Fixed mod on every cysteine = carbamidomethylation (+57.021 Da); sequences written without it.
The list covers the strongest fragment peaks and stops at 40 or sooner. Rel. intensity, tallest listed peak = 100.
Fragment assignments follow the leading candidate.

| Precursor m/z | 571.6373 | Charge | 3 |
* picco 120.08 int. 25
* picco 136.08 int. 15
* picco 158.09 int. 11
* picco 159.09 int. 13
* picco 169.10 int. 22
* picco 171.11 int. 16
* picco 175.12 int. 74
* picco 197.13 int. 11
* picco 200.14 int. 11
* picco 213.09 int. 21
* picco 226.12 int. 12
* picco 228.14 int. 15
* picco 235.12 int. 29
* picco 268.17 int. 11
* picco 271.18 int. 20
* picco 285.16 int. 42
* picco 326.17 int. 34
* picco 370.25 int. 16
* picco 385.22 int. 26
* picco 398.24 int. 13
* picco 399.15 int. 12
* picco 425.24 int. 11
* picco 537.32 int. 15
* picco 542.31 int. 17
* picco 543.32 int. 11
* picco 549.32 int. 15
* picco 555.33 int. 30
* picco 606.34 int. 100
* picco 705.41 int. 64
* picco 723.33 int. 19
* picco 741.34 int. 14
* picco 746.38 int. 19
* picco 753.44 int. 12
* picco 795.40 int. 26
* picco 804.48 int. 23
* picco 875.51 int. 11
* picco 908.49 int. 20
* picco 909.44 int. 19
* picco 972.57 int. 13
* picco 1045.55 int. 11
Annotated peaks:
606.34 → y5
175.12 → y1
705.41 → y6
385.22 → y3-NH3
120.08 → F immonium
804.48 → y7
169.10 → internal-PA
213.09 → internal-PD
271.18 → y2-NH3
909.44 → b10
723.33 → b8-H2O
171.11 → b2
549.32 → y4
228.14 → internal-NL
741.34 → b8
972.57 → y9
399.15 → internal-PDAD
875.51 → y8
200.14 → internal-NL-CO
158.09 → y1-NH3
268.17 → b3
Candidate: LGPDADATPAVVGFNLR
Certainty: 99%
Monoisotopic mass: 1711.8893 Da; Error: +0.4 ppm; Share of listed intensity explained: 60%; Bond coverage: 9 of 16; Protein match: Kinase inhibitor (SRIMR7_32150, A0ABY3ZAL4); Species: Streptomyces rimosus

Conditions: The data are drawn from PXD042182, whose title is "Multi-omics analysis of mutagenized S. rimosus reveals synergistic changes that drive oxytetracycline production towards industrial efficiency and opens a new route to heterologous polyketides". Sample organism: Streptomyces rimosus subsp. rimosus. Experimental condition: material: cells. For digestion, trypsin was used. The instrument was Q Exactive HF. Where isotope peaks gave a fragment's charge, it was converted to its singly charged m/z.